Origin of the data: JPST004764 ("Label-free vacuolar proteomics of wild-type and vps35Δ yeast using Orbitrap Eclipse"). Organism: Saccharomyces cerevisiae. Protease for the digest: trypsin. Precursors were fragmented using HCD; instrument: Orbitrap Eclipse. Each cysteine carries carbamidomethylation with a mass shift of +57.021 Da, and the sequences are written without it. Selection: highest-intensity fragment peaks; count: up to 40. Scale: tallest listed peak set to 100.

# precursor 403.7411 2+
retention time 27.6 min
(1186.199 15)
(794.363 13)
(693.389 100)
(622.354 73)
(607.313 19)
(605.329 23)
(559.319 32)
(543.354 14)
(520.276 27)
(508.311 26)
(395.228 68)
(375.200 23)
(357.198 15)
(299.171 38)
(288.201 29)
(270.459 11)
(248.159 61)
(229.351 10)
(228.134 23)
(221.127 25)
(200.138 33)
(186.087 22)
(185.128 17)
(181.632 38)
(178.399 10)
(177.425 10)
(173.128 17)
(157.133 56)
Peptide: LANLFTK (0.99)
Modifications: none | Molecular formula: C38H63N9O10 | Calculated monoisotopic mass: 805.4698 Da | Precursor mass error: -2.7 ppm | Explained intensity: 70% | Bonds covered: 5 of 6 | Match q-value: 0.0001 | Organism: Saccharomyces cerevisiae | Neutral mass: 805.468 Da
Peak annotations:
y2+: 248.16
y3+: 395.23
y4+: 508.31
y5+: 622.35
y6+: 693.39
b2+: 185.13
b3+: 299.17
b5+: 559.32
y5-NH3+: 605.33
a2+: 157.13
int(AN): 186.09
int(NL-CO): 200.14
int(NL): 228.13
int(NLF): 375.20